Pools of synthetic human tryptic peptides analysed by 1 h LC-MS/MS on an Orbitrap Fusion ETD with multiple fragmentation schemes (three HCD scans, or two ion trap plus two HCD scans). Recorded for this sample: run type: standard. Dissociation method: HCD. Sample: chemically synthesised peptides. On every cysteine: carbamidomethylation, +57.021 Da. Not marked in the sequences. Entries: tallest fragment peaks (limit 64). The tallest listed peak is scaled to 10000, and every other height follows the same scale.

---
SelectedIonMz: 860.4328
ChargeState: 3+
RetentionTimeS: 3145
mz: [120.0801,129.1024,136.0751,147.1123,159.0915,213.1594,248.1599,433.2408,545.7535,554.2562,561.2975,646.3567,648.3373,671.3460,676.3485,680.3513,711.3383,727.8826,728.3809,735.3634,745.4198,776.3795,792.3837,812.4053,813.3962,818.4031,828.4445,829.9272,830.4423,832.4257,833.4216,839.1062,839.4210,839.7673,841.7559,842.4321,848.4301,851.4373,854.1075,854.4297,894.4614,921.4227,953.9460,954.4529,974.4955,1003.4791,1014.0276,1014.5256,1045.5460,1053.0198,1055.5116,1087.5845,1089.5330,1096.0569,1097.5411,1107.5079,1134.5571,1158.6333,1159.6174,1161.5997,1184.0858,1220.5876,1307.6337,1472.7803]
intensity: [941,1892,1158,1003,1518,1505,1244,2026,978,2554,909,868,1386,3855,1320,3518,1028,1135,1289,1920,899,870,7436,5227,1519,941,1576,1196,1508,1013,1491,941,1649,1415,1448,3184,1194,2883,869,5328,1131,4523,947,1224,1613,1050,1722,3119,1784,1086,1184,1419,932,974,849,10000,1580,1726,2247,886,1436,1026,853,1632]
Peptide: KVMSSIVNDLANSIWEGSSQGQTK (99%)
Mods: none
Theoretical neutral mass: 2578.2697 Da
Observed mass: 2578.277 Da
Residues whose order the peaks leave open: K1-I6, N8-D9, G21-Q22
Peak labels: 147.1123 is y1, 248.1599 is y2, 433.2408 is y4, 561.2975 is y5, 648.3373 is y6, 735.3634 is y7, 792.3837 is y8, 921.4227 is y9, 1107.5079 is y10, 554.2562 is y10(2+), 1220.5876 is y11, 1307.6337 is y12, 711.3383 is y13(2+), 646.3567 is b6, 745.4198 is b7, 974.4955 is b9, 1087.5845 is b10, 1158.6333 is b11, 680.3513 is b13(2+), 1472.7803 is b14, 829.9272 is b15(2+), 894.4614 is b16(2+), 129.1024 is y1-H2O, 842.4321 is b8-NH3, 671.3460 is b13-H2O(2+), 727.8826 is b14-H2O(2+), 728.3809 is b14-NH3(2+), 854.4297 is precursor-H2O(3+), 213.1594 is int. IV, 159.0915 is Imm-W